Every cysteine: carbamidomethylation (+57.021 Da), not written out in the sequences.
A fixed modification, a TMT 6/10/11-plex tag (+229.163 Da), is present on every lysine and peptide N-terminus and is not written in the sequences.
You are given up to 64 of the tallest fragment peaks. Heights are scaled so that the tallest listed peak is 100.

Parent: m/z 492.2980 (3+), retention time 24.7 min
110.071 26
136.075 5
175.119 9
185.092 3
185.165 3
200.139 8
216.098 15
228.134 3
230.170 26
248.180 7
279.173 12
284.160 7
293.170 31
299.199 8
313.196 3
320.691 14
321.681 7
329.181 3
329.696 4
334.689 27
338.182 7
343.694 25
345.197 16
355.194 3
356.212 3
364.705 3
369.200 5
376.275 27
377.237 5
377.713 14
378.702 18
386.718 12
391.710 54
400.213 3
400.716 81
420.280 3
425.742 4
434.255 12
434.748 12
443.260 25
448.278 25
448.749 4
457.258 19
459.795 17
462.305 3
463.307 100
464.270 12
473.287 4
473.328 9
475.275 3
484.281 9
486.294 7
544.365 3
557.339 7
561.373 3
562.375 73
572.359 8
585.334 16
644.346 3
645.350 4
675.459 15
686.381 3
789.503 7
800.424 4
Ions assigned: 110.071 [immonium H], 200.139 [int NI-CO], 216.098 [int TN], 228.134 [int NI], 230.170 [tag ion], 293.170 [b3²⁺], 329.181 [int TNI], 334.689 [b4-H2O²⁺], 343.694 [b4²⁺], 376.275 [y1], 377.237 [b1], 391.710 [b5-H2O²⁺], 400.716 [b5²⁺], 420.280 [a2], 448.278 [b2], 457.258 [b6²⁺], 463.307 [y2], 486.294 [prec-H2O³⁺], 544.365 [y3-H2O], 557.339 [a3], 562.375 [y3], 585.334 [b3], 675.459 [y4], 686.381 [b4], 789.503 [y5], 800.424 [b5]
First choice: FAHTNIVSK
Match probability: 99%
Intensity explained: 67%; Bond coverage: 8 of 8; Residues the ladder does not order: none

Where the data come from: The sample originates from Oceanidesulfovibrio marinus. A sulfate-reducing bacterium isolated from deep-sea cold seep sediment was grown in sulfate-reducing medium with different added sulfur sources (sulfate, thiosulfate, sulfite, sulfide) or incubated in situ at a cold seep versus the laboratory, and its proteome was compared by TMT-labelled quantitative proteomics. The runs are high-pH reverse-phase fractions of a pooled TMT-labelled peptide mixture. Recorded for this sample: run type: fraction series; strain: CS1; material: cells. Protein digestion was performed with trypsin. Note that the data were acquired on Q Exactive Plus with HCD fragmentation.